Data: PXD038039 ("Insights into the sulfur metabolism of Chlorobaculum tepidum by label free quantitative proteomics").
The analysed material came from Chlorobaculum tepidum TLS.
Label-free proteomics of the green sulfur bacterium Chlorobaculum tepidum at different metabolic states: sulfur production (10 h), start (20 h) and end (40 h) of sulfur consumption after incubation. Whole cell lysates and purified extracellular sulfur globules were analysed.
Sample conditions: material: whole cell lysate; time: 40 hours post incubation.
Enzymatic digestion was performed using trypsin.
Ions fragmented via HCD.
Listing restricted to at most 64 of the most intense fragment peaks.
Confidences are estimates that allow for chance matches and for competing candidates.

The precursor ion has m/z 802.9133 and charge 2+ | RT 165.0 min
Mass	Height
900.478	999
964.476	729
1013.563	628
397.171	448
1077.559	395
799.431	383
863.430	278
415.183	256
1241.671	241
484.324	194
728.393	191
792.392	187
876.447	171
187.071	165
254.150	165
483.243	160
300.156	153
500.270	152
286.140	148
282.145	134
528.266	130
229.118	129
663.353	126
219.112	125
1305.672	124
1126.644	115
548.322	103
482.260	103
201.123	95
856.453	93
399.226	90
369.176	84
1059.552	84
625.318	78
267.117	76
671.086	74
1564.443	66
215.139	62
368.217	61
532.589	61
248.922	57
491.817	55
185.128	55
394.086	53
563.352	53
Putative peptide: EGIDLLTAEDILM[Oxidation]R, very high, 99%
Calculated monoisotopic mass: 1603.8127 Da; Precursor error: -0.4 ppm; Intensity explained: 77%; Protein match: Inosine-5'-monophosphate dehydrogenase (guaB, Q8KCW4); Position in protein: 167-180
Annotation: y4+ = 548.322; y5+ = 663.353; y6+ = 792.392; y7+ = 863.430; y8+ = 964.476; y9+ = 1077.559; y11+ = 1305.672; b2+ = 187.071; b3+ = 300.156; b4+ = 415.183; b5+ = 528.266; y4-CH4SO+ = 484.324; y6-CH4SO+ = 728.393; y7-CH4SO+ = 799.431; y8-CH4SO+ = 900.478; y9-CH4SO+ = 1013.563; y9-H2O+ = 1059.552; y10-CH4SO+ = 1126.644; y11-CH4SO+ = 1241.671; b3-H2O+ = 282.145; b4-H2O+ = 397.171; a5+ = 500.270; int(GID) = 286.140; int(GIDL) = 399.226